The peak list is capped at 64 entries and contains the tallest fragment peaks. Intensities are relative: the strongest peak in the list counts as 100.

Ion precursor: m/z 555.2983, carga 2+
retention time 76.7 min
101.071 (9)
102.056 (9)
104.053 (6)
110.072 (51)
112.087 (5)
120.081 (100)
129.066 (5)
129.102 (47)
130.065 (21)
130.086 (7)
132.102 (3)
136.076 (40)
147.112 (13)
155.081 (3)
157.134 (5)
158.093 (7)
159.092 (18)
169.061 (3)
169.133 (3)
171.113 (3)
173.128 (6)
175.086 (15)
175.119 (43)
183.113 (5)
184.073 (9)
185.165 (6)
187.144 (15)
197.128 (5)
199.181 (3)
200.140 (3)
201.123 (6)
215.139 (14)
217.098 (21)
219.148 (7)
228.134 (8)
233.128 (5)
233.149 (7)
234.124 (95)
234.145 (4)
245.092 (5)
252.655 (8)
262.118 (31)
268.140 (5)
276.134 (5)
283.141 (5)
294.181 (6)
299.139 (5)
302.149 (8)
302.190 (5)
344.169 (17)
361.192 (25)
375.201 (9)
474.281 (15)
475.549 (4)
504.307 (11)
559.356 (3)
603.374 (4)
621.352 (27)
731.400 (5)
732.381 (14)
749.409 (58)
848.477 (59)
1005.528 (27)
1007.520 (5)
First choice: NFVQFLWR (near certain, 99%)
Precursor mass error: +0.2 ppm
Explained intensity: 49%
Source protein: Eukaryotic translation initiation factor 3 subunit B (eIF3b, Q0E940)
Protein positions: 579-586
Taxon: Drosophila melanogaster
Neutral mass: 1108.582 Da
Ions assigned:
Q immonium: 101.071
R-NH3 immonium: 112.087
F immonium: 120.081
y1-NH3: 158.093
W immonium: 159.092
y1: 175.119
int VQ-CO: 200.140
int VQ: 228.134
a2: 234.124
b2-NH3: 245.092
b2: 262.118
int QF: 276.134
y2-NH3: 344.169
b3: 361.192
int FVQ: 375.201
y3: 474.281
y4: 621.352
b6-NH3: 732.381
y6: 848.477

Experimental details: This one is from Drosophila melanogaster. The enzyme used for digestion was trypsin. Instrument: Q Exactive, HCD.